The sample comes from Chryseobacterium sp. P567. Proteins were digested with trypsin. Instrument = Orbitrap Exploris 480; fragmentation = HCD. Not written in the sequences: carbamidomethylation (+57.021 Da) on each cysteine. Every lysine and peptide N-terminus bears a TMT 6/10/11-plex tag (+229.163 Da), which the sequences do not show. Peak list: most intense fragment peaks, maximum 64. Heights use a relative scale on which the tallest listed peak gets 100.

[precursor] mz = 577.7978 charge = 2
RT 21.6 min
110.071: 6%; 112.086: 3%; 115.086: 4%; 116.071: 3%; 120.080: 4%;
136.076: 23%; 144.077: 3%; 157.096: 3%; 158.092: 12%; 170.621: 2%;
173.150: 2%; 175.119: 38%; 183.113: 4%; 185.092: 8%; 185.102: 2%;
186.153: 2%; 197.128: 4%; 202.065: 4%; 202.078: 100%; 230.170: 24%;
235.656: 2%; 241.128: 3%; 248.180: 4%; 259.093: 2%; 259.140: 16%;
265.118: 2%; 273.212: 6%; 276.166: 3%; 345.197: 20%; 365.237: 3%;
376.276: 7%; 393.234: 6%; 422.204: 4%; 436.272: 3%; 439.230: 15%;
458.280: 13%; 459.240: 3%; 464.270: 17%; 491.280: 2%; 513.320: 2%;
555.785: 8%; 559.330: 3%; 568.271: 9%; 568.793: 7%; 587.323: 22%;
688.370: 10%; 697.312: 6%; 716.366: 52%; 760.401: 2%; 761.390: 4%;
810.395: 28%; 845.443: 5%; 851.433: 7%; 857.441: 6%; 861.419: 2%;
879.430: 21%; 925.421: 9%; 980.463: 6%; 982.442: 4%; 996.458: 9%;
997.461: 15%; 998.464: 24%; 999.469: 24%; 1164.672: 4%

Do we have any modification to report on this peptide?
No, there is none to report.

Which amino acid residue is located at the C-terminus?
R, that is, arginine.

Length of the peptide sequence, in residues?
Number of residues: 7.

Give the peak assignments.
112.086 = imm. R-NH3, 136.076 = imm. Y, 158.092 = y1-NH3, 175.119 = y1, 230.170 = whole tag, 259.093 = internal EE, 259.140 = y2-NH3, 265.118 = internal YT, 276.166 = y2, 345.197 = b1, 422.204 = y3-NH3, 439.230 = y3, 458.280 = b2, 559.330 = a3, 568.271 = y4, 568.793 = prec-H2O 2+, 587.323 = b3, 688.370 = a4, 697.312 = y5, 716.366 = b4, 810.395 = y6, 851.433 = a5, 861.419 = b5-H2O, 879.430 = b5

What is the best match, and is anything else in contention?
DIEEYTR
Match confidence: 99%

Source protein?
Glucokinase (AOB46_03575, A0A0N0ZXN6, Chryseobacterium indologenes), residues 104 to 110; the same sequence is also encoded elsewhere (other genes: 1).

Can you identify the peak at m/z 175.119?
mz=175.119; ion=y1; description=the last residue (R), charge 1+

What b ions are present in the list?
b1, b2, b3, b4 and b5.

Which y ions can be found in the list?
y1, y2, y3, y4, y5 and y6.